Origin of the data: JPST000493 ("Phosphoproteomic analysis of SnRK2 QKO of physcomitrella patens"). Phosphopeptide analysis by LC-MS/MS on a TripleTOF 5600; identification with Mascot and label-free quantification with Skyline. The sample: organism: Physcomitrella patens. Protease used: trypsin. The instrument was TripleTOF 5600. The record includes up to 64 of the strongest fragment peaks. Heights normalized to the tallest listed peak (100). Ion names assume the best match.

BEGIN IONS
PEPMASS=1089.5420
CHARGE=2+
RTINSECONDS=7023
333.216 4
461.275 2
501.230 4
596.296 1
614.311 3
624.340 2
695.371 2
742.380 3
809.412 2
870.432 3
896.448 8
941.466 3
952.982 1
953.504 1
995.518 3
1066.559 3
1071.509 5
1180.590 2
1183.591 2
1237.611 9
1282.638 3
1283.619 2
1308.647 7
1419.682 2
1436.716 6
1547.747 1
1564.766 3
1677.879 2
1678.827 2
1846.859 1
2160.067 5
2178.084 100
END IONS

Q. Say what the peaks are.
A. y3+ = 333.216, y4+ = 461.275, y5+ = 624.340, y6+ = 695.371, y7+ = 809.412, y8+ = 896.448, y9+ = 995.518, y10+ = 1066.559, y11+ = 1180.590, y12+ = 1237.611, y13+ = 1308.647, y14+ = 1436.716, y15+ = 1564.766, y16+ = 1677.879, y19++ = 952.982, b6+ = 501.230, b7+ = 614.311, b8+ = 742.380, b9+ = 870.432, b10+ = 941.466, b13+ = 1183.591, b14+ = 1282.638, y14-NH3+ = 1419.682, y15-NH3+ = 1547.747, b7-H2O+ = 596.296, precursor+ = 2178.084

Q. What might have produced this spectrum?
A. DSAGGLLQQAGNAVSNAYQSVK
Confidence in the match: high

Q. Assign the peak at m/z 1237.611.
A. The ion y12+ gives the peak at m/z 1237.611; it corresponds to the last 12 residues (GNAVSNAYQSVK), charge 1+.